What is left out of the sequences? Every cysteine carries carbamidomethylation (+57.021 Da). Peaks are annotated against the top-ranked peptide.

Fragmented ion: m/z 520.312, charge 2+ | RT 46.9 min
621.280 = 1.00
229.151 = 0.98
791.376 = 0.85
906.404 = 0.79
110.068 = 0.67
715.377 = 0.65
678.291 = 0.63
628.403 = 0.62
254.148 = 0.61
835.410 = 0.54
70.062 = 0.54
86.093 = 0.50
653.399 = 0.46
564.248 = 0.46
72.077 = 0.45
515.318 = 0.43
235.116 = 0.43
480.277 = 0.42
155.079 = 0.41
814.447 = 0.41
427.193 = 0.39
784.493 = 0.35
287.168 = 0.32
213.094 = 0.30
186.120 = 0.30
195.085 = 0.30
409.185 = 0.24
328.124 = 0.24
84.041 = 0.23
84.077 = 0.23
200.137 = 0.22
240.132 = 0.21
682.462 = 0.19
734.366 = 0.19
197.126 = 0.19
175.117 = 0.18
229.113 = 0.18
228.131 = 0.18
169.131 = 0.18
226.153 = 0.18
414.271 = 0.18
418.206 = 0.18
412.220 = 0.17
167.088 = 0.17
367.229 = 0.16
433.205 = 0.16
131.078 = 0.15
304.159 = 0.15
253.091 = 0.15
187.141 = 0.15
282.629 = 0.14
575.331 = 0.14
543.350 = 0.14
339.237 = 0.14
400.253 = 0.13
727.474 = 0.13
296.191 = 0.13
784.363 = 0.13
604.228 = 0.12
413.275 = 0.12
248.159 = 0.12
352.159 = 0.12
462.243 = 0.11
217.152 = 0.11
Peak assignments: 229.151 -> y2; 414.271 -> y4; 515.318 -> y5; 628.403 -> y6; 727.474 -> y7; 784.493 -> y8; 412.220 -> b5; 339.237 -> y3-18
Top candidate: SAPGVITGKPL
Estimated probability: 99%
Mods: none
Theoretical neutral mass: 1038.6073 Da
Explained intensity: 15%
Backbone bonds with an ion: 6 of 10
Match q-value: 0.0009
From protein: Glutamate dehydrogenase (CPM_1207, A0A1N5V2F4)
Protein positions: 168-178
Measured neutral mass: 1038.609 Da
Termini: one end was not made by the enzyme

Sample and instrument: Organism of origin: Cuniculiplasma divulgatum. Experimental condition: strain: S5 (JCM 30642T); material: cells; medium: modified DSMZ medium 88. Peptides were produced with trypsin as the protease.